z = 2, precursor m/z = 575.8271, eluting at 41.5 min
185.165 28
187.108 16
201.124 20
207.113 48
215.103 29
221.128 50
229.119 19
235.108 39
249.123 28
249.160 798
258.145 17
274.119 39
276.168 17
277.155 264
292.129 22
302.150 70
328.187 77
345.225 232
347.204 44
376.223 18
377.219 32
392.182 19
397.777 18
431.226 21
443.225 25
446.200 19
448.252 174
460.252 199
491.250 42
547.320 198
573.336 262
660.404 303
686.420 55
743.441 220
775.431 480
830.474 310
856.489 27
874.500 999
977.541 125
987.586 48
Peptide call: YIVDLVTATR (99%)
Calculated mass: 1149.6394 Da
Error: +0.2 ppm
Bond coverage: 8 of 9
Protein: Magnesium chelatase, subunit I, putative (CT0063, Q8KGA5)
Measured neutral mass: 1149.640 Da
Annotation: y2 276.168; y3 347.204; y4 448.252; y5 547.320; y6 660.404; y7 775.431; y8 874.500; y9 987.586; b2 277.155; b3 376.223; b4 491.250; y4-NH3 431.226; y8-H2O 856.489; a2 249.160; int VD-CO 187.108; int VT 201.124; int VD 215.103; int DL 229.119; int IVD 328.187

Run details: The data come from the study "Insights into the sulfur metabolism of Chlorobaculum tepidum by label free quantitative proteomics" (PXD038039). The sample comes from Chlorobaculum tepidum TLS. Sample details: material: extracellular sulfur globules; time: 40 hours post incubation. The proteins had been digested by trypsin. Dissociation method: HCD.